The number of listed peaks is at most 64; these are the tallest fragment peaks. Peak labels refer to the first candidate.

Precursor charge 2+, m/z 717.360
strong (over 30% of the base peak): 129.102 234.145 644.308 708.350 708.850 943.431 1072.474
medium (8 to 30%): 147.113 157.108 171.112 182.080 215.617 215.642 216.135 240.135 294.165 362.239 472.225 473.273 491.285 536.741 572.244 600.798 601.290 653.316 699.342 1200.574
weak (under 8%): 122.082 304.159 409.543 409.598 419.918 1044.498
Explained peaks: 129.102 (y1-H2O), 147.113 (y1), 216.135 (y2-H2O), 234.145 (y2), 294.165 (b2), 362.239 (y3), 472.225 (b8++), 473.273 (y4-H2O), 491.285 (y4), 536.741 (b9++), 600.798 (b10++), 644.308 (b11++), 708.350 (p-H2O++), 708.850 (p-NH3++), 943.431 (b8), 1072.474 (b9), 1200.574 (b10)
First choice: RHQGTFTDEKSK
ID confidence: high, 90%
Other contenders: -
Elemental formula: C60H96N20O21; Calculated monoisotopic mass: 1432.7059 Da; Share of listed intensity explained: 77%; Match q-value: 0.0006; Source protein: SWI/SNF complex subunit SMARCC1 (Smarcc1, P97496)

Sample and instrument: The sample analysed here came from Mus musculus. Conditions of this sample: material: nuclear extract; extract: GFP-trap immunoprecipitate. Protease used: trypsin. Fragmentation was carried out by HCD, with Q Exactive HF-X as the instrument.